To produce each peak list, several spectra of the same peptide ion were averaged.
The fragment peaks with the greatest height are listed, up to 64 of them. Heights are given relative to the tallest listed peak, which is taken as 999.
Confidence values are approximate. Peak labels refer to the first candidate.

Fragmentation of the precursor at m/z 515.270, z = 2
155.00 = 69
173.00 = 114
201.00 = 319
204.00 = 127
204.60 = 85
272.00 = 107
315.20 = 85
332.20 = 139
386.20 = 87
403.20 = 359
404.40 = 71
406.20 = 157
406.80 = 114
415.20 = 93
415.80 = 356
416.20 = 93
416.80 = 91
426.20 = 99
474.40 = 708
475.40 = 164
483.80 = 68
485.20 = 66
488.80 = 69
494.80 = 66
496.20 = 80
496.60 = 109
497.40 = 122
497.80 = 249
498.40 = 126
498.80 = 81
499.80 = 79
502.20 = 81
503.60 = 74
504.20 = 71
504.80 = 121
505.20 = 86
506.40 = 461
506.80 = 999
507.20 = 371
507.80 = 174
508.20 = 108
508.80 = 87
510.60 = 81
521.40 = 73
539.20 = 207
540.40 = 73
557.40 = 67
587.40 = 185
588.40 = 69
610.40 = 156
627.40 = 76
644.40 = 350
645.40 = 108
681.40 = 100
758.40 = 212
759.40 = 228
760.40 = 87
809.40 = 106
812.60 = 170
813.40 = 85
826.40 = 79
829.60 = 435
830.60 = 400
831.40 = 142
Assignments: 204.00 y2 +GK, 332.20 y3 +Q, 403.20 y4 +A, 474.40 y5 +A, 587.40 y6 +L, 644.40 y7 +G, 758.40 y8 +N, 829.60 y9 +A, 201.00 b2 +AE, 272.00 b3 +A, 386.20 b4 +N, 826.40 b9, 315.20 y3-NH3, 426.20 b5-NH3, 539.20 b6-NH3, 681.40 b8-NH3, 809.40 b9-NH3, 173.00 a2, 415.20 y9++ or a5, 506.40 precursor-H2O++, 404.40 y4 13C, 475.40 y5 13C, 588.40 y6 13C, 645.40 y7 13C
Suggested sequence: AEANGLAAQGK, almost certain
Modified residues: none
Monoisotopic mass: 1028.5251 Da
Matched intensity: 45%
Cleavages seen: 8 of 10
Source protein: Fructose-bisphosphate aldolase C-B (aldocb, Q8JH70)
Residues: 332-342
Protein's organism: Danio rerio
Stretches of unproven order: A1-E2, G10-K11

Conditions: Source species: Danio rerio. Fragment ions were generated by CID. Fragment masses are of low resolution, good to about 0.5 m/z.